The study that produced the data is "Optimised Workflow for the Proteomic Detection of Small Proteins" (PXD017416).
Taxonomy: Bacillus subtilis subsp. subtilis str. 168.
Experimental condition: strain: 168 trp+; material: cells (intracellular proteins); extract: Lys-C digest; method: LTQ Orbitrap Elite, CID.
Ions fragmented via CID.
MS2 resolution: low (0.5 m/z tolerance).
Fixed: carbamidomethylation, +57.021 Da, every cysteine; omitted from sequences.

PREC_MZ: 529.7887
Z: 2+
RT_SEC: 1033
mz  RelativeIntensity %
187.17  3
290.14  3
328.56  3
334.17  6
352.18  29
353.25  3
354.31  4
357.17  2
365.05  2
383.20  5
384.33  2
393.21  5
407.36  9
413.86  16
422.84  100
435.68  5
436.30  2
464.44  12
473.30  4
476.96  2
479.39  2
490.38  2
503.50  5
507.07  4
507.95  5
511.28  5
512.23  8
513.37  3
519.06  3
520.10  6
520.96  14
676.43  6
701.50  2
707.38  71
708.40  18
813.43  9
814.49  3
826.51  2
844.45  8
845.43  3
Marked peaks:
* 383.20 = y4
* 707.38 = y7 +PNI
* 354.31 = y7²⁺
* 844.45 = y8 +H
* 422.84 = y8²⁺
* 352.18 = b3 +TLH
* 676.43 = b6 +PNI
* 813.43 = b7 +H
* 407.36 = b7²⁺
* 464.44 = b9²⁺ +GG
* 334.17 = b3-H2O
* 187.17 = a2
* 520.96 = precursor-H2O²⁺
* 353.25 = b3 isotope
* 384.33 = y4 isotope
* 708.40 = y7 isotope
* 814.49 = b7 isotope
* 845.43 = y8 isotope
Best match: TLHPNIHGGL
P(correct): 99%
Modifications: none; Molecular formula: C47H75N15O13; Monoisotopic mass: 1057.5669 Da; Precursor mass error: -3.8 ppm; Matched intensity: 77%; Backbone bonds with an ion: 5 of 9; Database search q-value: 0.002; Neutral mass: 1057.563 Da; Peptide ends: one end was not made by the enzyme; Order taken from the database: T1-L2, P4-I6